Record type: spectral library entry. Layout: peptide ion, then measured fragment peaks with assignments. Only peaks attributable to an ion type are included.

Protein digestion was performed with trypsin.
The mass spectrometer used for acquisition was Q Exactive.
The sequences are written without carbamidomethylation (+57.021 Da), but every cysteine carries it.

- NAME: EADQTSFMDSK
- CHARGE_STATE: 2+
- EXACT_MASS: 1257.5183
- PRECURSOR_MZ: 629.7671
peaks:
• 88.040=32 = D immonium
• 101.071=8 = Q immonium
• 102.056=37 = a1
• 120.081=24 = F immonium
• 129.102=53 = y1-H2O
• 130.087=9 = y1-NH3
• 147.113=23 = y1
• 173.092=50 = a2
• 183.077=42 = b2-H2O
• 201.087=19 = b2
• 207.113=6 = internal SF-CO
• 216.134=7 = y2-H2O
• 234.145=100 = y2
• 235.108=8 = internal SF
• 244.093=30 = internal DQ
• 298.104=29 = b3-H2O
• 315.130=27 = internal ADQ
• 349.172=42 = y3
• 480.212=25 = y4
• 527.210=6 = b5-H2O
• 627.280=21 = y5
• 714.314=53 = y6
• 815.362=49 = y7
• 926.393=10 = y8-NH3
• 1058.445=21 = y9
ID confidence: very high, 99%

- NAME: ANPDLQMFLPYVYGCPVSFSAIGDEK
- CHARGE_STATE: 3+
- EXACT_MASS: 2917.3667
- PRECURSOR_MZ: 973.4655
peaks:
• 213.087=38 = internal PD
• 233.129=41 = internal PY-CO
• 258.145=21 = y2-H2O
• 261.123=89 = internal PY
• 276.155=12 = y2
• 326.171=15 = internal PDL
• 360.192=20 = internal PYV
• 381.123=12 = internal YGC
• 391.182=12 = y3
• 415.182=15 = internal IGDE
• 448.203=47 = y4
• 454.229=57 = internal PDLQ
• 561.287=18 = y5
• 632.325=14 = y6
• 639.310=12 = b6
• 719.358=38 = y7
• 732.339=14 = internal PDLQMF
• 866.424=20 = y8
• 917.418=17 = b8
• 953.456=79 = y9
• 1030.502=22 = b9
• 1149.578=100 = y11
• 1366.630=19 = y13
• 1529.683=11 = y14
• 1530.693=17 = y14 13C
ID confidence: very high, 99%

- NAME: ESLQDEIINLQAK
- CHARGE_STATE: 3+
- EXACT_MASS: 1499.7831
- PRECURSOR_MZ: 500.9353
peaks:
• 129.102=29 = y1-H2O
• 130.086=13 = y1-NH3
• 147.113=26 = y1
• 199.071=18 = b2-H2O
• 200.103=11 = internal QA
• 200.139=34 = y2-H2O
• 201.123=14 = y2-NH3
• 217.082=14 = b2
• 218.150=35 = y2
• 227.067=10 = internal DE-H2O
• 228.134=53 = internal IN
• 242.150=35 = internal LQ
• 244.093=24 = internal QD
• 245.077=27 = internal DE
• 312.155=28 = b3-H2O
• 328.198=26 = y3-H2O
• 329.182=57 = y3-NH3
• 341.218=13 = internal IIN
• 346.208=22 = y3
• 356.193=26 = internal NLQ
• 357.177=16 = internal LQD
• 373.135=16 = internal QDE
• 440.214=20 = b4-H2O
• 458.224=10 = b4
• 459.293=37 = y4
• 555.241=28 = b5-H2O
• 556.310=17 = y5-NH3
• 573.336=100 = y5
• 684.284=14 = b6-H2O
• 686.420=70 = y6
ID confidence: very high, 99%

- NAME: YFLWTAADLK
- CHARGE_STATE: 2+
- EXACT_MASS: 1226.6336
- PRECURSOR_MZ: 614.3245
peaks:
• 86.097=65 = L/I immonium
• 120.081=85 = F immonium
• 129.103=18 = y1-H2O
• 130.087=5 = y1-NH3
• 136.076=100 = Y immonium
• 147.113=24 = y1
• 159.092=15 = W immonium
• 173.092=4 = internal TA
• 260.197=25 = y2
• 283.144=87 = a2
• 300.171=5 = internal LW
• 311.139=40 = b2
• 359.156=9 = internal TAAD
• 375.224=4 = y3
• 446.260=8 = y4
• 517.298=5 = y5
• 618.346=28 = y6
• 804.424=19 = y7
• 917.507=12 = y8
ID confidence: very high, 99%